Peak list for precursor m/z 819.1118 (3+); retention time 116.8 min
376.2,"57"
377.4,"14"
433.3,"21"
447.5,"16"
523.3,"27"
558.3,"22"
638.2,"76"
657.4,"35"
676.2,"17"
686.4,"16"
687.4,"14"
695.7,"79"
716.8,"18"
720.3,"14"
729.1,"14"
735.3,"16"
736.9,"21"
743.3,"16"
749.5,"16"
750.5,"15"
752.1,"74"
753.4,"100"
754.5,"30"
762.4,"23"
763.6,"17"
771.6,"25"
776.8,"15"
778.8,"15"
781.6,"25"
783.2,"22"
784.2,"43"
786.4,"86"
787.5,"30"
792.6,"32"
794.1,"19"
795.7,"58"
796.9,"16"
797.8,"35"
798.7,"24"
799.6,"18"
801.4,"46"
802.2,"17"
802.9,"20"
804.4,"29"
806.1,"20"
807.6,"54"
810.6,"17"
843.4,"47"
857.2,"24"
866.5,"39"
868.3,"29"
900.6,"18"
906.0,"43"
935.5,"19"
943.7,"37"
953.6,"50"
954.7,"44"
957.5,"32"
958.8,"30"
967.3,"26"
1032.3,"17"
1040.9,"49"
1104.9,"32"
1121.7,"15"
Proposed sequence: [TMT6plex]-GTAVVNGEFK[Acetyl]DLSLDDFK[TMT6plex] [confident, 99%]
Modifications: a TMT 6/10/11-plex tag on the N-terminus, acetylation on K10 and a TMT 6/10/11-plex tag on K18; Molecular formula: C105[13C]8H177N23[15N]2O35; Precursor error: +3.6 ppm; Backbone bonds with an ion: 10 of 17; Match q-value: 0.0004; Source protein: Thioredoxin-dependent peroxide reductase, mitochondrial (PRDX3, P30048); Residues: 74-91; Organism: Homo sapiens; Measured neutral mass: 2454.314 Da; Order not fixed by the main ion series: G1-V4, G7-E8, F9-D11
Interpreted peaks: {"y1": 376.2, "y2": 523.3, "y4": 753.4, "y5": 866.5, "y6": 953.6, "b4": 558.3, "b5": 657.4, "b6": 771.6, "b8": 957.5, "b11^2": 695.7, "b12^2": 752.1, "b13^2": 795.7, "b16^2": 967.3, "b17^2": 1040.9, "y4-H2O": 735.3, "b11-H2O^2": 686.4, "b10^2 or y3": 638.2, "y1 isotope": 377.4, "y4 isotope": 754.5}

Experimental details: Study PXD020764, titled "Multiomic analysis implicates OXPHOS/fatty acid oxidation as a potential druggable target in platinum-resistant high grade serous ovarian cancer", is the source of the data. Organism of origin: Homo sapiens. Conditions of this sample: material: cells; health: high grade serous ovarian cancer; extract: acetyl-lysine peptide enrichment (acetylome); multiplexed conditions: cell line pairs (platinum-sensitive and resistant), carboplatin 8 h, 24 h or vehicle, plus bridge channel. The protease here was trypsin. Recorded with CID fragmentation (instrument: Orbitrap Fusion). Fragments were measured at unit resolution, so match them within 0.5 m/z.